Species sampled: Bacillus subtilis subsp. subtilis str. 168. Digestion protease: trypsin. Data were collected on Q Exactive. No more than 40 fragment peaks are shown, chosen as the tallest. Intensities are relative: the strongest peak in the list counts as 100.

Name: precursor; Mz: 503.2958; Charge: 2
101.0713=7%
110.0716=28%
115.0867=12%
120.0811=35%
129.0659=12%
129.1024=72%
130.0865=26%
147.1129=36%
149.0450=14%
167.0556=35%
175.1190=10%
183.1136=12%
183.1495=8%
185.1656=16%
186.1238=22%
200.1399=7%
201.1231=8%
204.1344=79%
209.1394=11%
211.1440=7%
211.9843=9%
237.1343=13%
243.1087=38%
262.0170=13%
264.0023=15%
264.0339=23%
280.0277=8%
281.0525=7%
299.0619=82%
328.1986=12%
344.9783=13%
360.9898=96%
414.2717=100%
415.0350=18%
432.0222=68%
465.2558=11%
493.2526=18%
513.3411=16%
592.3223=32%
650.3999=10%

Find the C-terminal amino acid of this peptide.
That is lysine (K).

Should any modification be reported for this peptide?
None.

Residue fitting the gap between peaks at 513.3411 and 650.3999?
The spacing of 137.0588 matches histidine (H), whose residue mass is 137.0589.

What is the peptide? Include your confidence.
AGNIHVPIGK (0.99)

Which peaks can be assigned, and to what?
mz,ion
101.0713,a2
110.0716,imm(H)
129.0659,b2
129.1024,y1-H2O
130.0865,y1-NH3
147.1129,y1
186.1238,y2-H2O
204.1344,y2
243.1087,b3
414.2717,y4
465.2558,a5
493.2526,b5
513.3411,y5
592.3223,b6
650.3999,y6

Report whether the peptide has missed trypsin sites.
The peptide contains none.

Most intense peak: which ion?
The peak at m/z 414.2717 comes from y4, that is, the last 4 residues (PIGK), charge 1+.

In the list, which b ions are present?
b2, b3, b5 and b6.